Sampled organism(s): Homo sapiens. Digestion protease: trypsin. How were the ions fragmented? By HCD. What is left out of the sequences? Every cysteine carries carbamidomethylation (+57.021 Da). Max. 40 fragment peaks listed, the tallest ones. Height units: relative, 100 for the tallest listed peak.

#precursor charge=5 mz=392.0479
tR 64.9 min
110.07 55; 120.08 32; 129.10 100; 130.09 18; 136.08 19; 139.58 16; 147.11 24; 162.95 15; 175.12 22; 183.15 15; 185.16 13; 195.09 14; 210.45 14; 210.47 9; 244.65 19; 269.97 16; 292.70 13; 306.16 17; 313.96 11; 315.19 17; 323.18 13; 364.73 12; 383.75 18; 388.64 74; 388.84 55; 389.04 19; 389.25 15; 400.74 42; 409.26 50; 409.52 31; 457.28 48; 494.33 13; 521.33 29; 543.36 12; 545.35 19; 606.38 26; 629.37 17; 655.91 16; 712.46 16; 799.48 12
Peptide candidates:
1. KGHPLLVAVKILRPDATK, 90%
Chemical formula: C90H158N26O22 | Calculated mass: 1955.2044 Da | Precursor mass error: -0.7 ppm | Intensity explained: 67% | Cleavages seen: 8 of 17 | Protein: Epithelial discoidin domain-containing receptor 1 (DDR1, Q08345) | Protein positions: 646-663 | Measured neutral mass: 1955.203 Da
Explained peaks:
110.07 55 imm H; 120.08 32 unknown; 129.10 100 y1-H2O; 130.09 18 y1-NH3; 136.08 19 unknown; 139.58 16 unknown; 147.11 24 y1; 162.95 15 unknown; 175.12 22 unknown; 183.15 15 unknown; 185.16 13 unknown; 195.09 14 int. GH; 210.45 14 unknown; 210.47 9 unknown; 244.65 19 unknown; 269.97 16 unknown; 292.70 13 unknown; 306.16 17 b3-NH3; 313.96 11 unknown; 315.19 17 b6-NH3++; 323.18 13 b3; 364.73 12 b7-NH3++; 383.75 18 unknown; 388.64 74 prec-NH3^5; 388.84 55 prec-NH3^5 isotope; 389.04 19 prec-NH3^5 2nd isotope; 389.25 15 prec-NH3^5 3rd isotope; 400.74 42 y7++; 409.26 50 unknown; 409.52 31 unknown; 457.28 48 y8++; 494.33 13 int. PLLVA; 521.33 29 y9++; 543.36 12 unknown; 545.35 19 y15+++; 606.38 26 y11++; 629.37 17 b6-NH3; 655.91 16 y12++; 712.46 16 y13++; 799.48 12 b8-NH3